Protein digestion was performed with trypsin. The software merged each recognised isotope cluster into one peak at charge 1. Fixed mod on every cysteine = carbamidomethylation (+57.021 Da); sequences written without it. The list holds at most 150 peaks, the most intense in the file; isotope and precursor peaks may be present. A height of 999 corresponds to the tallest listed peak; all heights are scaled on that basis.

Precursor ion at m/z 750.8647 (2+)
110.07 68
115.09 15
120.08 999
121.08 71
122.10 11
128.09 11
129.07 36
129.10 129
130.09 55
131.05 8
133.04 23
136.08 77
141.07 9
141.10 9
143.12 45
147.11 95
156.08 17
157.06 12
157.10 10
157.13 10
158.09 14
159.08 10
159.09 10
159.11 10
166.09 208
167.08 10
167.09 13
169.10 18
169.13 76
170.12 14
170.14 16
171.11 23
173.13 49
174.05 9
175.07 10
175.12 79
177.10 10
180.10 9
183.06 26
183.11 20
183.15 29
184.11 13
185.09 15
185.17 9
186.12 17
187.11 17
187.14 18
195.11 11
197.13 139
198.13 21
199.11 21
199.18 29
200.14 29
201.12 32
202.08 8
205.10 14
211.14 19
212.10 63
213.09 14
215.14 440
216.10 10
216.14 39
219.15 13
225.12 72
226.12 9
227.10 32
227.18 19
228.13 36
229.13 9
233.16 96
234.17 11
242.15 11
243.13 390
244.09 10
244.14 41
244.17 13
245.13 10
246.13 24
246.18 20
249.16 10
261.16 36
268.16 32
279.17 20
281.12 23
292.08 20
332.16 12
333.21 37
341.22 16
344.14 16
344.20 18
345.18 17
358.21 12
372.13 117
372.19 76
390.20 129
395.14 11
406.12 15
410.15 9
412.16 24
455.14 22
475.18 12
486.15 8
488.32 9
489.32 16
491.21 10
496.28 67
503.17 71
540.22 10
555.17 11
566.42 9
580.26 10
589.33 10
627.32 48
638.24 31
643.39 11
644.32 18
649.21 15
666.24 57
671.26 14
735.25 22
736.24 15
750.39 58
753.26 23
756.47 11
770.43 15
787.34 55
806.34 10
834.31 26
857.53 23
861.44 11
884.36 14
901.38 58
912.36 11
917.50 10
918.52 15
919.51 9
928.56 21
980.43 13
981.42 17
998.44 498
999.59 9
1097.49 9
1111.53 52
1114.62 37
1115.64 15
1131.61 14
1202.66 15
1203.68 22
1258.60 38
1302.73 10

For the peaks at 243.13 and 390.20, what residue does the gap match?
Between the peaks lies a gap of 147.07, matching phenylalanine (F), for which the residue mass is 147.07.

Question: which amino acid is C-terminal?
Lysine, K.

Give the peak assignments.
y1+ +K	147.11
y2+ +V	246.18
y3+ +S	333.21
y4+ +Y	496.28
y5+ +M	627.32
y6+ +C	787.34
y7+ +N	901.38
y8+ +P	998.44
y9+ +L	1111.53
y10+ +F	1258.60
b2+ +EI	243.13
b3+ +F	390.20
y1-H2O+	129.10
y1-NH3+	130.09
y7-NH3+	884.36
y8-H2O+	980.43
y8-NH3+	981.42
y8-NH3++	491.21
b2-H2O+	225.12
b3-H2O+	372.19
a2+	215.14
int(SV-CO)	159.11
int(SV-H2O)	169.10
int(LP-CO)	183.15
int(PN-CO)	184.11
int(SV)	187.11
int(LP)	211.14
int(PN)	212.10
int(IF-CO)	233.16
int(IF)	261.16
int(CM)	292.08
int(PNC)	372.13
int(NCM)	406.12
int(CMY)	455.14
int(PNCM)	503.17
int(PNCMY)	666.24
immonium F	120.08
immonium C(cam)	133.04
immonium Y	136.08
immonium F 13C	121.08
a2+ 13C	216.14
int(IF-CO) 13C	234.17
b2+ 13C	244.14

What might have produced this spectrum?
- EIFLPNCMYSVK | 99%

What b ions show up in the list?
b2 and b3.

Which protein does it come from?
Uncharacterized protein LOC118266665 isoform X1 (LOC118266665, A0A9R0D0C8, Spodoptera frugiperda), residues 14 to 25; the same sequence is also encoded elsewhere (other genes: 1).

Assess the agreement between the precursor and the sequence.
Error -0.3 ppm vs. calculated m/z 750.8649.

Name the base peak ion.
m/z 120.08 is due to immonium F, that is, the immonium ion of phenylalanine.